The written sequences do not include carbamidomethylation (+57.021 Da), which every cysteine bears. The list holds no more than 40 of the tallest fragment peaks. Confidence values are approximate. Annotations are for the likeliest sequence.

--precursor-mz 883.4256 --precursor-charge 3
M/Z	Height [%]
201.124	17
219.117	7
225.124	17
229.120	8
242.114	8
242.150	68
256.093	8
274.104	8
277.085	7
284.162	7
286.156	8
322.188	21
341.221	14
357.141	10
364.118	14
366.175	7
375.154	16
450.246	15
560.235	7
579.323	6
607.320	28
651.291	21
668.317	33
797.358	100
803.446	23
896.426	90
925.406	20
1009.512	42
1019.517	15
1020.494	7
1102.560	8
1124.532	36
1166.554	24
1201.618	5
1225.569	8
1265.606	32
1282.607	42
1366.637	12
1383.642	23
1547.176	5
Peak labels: int VT = 201.124, b2-17 = 225.124, int VE = 229.120, b2 = 242.150, int GTD-18 = 256.093, int GTD = 274.104, int EM[+15.9949] = 277.085, int PVS = 284.162, y2 = 322.188, b3 = 341.221, int SEM[+15.9949] = 364.118, int VEH = 366.175, int TGTD = 375.154, y3 = 450.246, a5 = 579.323, b5 = 607.320, y4-17 = 651.291, y4 = 668.317, y5 = 797.358, b7 = 803.446, y6 = 896.426, y7 = 1009.512, b9 = 1019.517, b10-64 = 1102.560, y8 = 1124.532, b10 = 1166.554, b11-64 = 1201.618, y10 = 1282.607, y11-17 = 1366.637
Candidates, best first:
- LQVEHPVSEM[+15.9949]VTGTDLVEW[+31.9898]QFR - probable
Elemental formula: C116H178N30O39S | Error: -1.5 ppm | Explained intensity: 84% | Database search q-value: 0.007 | Species: Sordaria macrospora | Stretches of unproven order: L1-Q2, E4-H5, P6-V7, S8-E9, V11-T12, G13-T14, F21-R22

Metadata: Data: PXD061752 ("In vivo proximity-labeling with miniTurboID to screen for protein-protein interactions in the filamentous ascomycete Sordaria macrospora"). The sample originates from Sordaria macrospora. Mycelium grown 3 days in BMM, biotin pulse; lysis, Strep-Tactin affinity capture of biotinylated proteins, SDS-PAGE, in-gel trypsin digestion, C18 StageTips; nanoLC C18 on Q Exactive HF, data-dependent top10 HCD; MaxQuant LFQ. Recorded for this sample: material: mycelium, biotin affinity-enriched proteins; medium: Biomalt maize medium. Protease for the digest: trypsin. Measurements were performed with Q Exactive HF as the instrument. Peaks come from MaxQuant's processed lists, in which most multiply charged fragments are given as 1+.